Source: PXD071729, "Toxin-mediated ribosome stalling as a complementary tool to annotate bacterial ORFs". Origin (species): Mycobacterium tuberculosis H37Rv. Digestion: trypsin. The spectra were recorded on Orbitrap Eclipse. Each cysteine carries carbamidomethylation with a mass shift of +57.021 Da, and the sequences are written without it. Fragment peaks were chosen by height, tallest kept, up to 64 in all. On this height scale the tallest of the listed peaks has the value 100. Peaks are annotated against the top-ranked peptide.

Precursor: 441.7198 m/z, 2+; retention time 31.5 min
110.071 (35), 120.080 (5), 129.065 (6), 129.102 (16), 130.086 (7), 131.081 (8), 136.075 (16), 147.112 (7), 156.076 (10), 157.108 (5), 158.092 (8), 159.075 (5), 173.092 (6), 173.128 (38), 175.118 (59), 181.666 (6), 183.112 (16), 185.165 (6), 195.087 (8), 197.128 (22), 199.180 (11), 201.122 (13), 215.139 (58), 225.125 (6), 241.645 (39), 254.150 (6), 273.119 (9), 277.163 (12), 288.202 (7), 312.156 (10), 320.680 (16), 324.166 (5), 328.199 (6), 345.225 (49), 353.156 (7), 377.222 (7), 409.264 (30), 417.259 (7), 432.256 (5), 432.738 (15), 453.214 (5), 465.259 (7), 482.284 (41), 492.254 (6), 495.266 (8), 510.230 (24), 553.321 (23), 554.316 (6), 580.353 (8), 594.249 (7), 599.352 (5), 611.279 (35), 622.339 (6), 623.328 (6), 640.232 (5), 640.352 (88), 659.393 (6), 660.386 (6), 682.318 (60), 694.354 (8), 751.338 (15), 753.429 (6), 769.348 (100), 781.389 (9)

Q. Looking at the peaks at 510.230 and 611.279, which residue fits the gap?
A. Subtraction gives 101.049, which matches the residue mass of threonine (T) (101.048).

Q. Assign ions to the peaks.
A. 175.12 y1 +R | 453.21 y3 +YD | 510.23 y4 +G | 611.28 y5 +T | 682.32 y6 +A | 769.35 y7 +S | 201.12 b2 +IS | 157.11 y1-H2O | 158.09 y1-NH3 | 273.12 y2-NH3 | 594.25 y5-NH3 | 751.34 y7-H2O | 183.11 b2-H2O | 254.15 b3-H2O | 173.13 a2 | 136.08 imm Y

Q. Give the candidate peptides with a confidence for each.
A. ISATGYDR
Probability: 99%
Other contenders: none close

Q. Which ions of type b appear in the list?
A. b2.

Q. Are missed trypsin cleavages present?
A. No site was missed.

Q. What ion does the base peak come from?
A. The peak at m/z 769.348 is the ion y7, which here means the last 7 residues (SATGYDR), charge 1+.